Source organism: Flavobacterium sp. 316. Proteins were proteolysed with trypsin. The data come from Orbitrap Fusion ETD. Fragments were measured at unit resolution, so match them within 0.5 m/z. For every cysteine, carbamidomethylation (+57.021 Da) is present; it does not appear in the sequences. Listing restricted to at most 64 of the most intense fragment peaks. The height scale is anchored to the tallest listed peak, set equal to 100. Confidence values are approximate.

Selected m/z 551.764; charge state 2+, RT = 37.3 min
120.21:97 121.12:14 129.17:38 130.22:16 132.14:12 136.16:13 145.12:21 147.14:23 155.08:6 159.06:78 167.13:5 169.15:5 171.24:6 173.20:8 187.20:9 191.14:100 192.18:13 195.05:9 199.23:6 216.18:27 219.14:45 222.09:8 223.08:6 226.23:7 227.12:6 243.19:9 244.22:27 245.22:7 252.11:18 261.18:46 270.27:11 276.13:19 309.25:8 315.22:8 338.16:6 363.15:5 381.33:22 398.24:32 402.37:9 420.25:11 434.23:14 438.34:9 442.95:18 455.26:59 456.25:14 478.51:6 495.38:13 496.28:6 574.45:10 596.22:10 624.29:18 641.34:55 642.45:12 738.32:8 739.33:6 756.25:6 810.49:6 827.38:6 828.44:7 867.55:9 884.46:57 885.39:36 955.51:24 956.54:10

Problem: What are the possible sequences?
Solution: FAGWWGHNK
Match probability: 99%
Not ruled out: -

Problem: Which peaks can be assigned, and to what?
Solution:
  129.17 y1-H2O
  147.14 y1
  159.06 immonium W
  191.14 a2
  219.14 b2
  243.19 y2-H2O
  244.22 y2-NH3
  261.18 y2
  276.13 b3
  398.24 y3
  442.95 y7++
  455.26 y4
  456.25 y4 isotope
  624.29 y5-NH3
  641.34 y5
  642.45 y5 isotope
  810.49 y6-NH3
  827.38 y6
  884.46 y7
  885.39 y7 isotope
  955.51 y8
  956.54 y8 isotope

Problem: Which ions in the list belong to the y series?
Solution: y1, y2, y3, y4, y5, y6, y7 and y8.

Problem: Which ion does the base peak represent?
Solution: At m/z 191.14 the ion is a2, which denotes the first 2 residues (FA), charge 1+, minus CO.

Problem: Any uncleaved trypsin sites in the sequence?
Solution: There are none.